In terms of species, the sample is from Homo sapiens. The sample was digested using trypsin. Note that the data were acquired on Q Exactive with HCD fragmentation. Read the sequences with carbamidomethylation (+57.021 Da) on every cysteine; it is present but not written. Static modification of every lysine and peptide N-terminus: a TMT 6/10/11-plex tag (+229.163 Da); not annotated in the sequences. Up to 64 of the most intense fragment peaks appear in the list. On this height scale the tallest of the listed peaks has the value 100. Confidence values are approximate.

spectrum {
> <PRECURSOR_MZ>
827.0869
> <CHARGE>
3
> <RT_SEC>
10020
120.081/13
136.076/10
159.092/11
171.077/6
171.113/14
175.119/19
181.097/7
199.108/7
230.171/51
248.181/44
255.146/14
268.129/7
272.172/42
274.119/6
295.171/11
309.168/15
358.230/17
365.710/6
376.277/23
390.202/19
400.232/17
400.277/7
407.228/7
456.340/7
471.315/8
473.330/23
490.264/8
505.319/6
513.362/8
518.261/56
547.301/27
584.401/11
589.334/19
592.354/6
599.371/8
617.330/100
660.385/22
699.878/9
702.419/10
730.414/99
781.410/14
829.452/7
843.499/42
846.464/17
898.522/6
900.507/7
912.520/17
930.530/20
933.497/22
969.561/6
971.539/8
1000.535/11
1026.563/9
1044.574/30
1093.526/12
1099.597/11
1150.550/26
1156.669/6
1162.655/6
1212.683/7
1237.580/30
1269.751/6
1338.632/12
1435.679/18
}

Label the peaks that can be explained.
175.12 -> y1; 272.17 -> y2; 400.23 -> y3; 547.30 -> y4; 660.39 -> y5; 846.46 -> y6; 933.50 -> y7; 1093.53 -> y8; 1150.55 -> y9; 1237.58 -> y10; 1338.63 -> y11; 1435.68 -> y12; 390.20 -> b1; 518.26 -> b2; 617.33 -> b3; 730.41 -> b4; 843.50 -> b5; 930.53 -> b6; 1044.57 -> b7; 255.15 -> y2-NH3; 912.52 -> b6-H2O; 1026.56 -> b7-H2O; 490.26 -> a2; 589.33 -> a3; 702.42 -> a4; 171.11 -> internal PT-CO; 181.10 -> internal PT-H2O; 199.11 -> internal PT; 274.12 -> internal SW; 120.08 -> imm. F; 159.09 -> imm. W; 230.17 -> tag ion

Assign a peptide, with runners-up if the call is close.
CQVLLSNPTSGCSWLFQPR (confidence 99%)

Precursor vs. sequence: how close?
Theoretical m/z 827.0856; mass error +1.5 ppm.

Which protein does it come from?
T-cell surface glycoprotein CD8 alpha chain (CD8A, P01732), residues 43 to 61.

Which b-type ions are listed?
b1, b2, b3, b4, b5, b6 and b7.

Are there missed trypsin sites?
None were missed.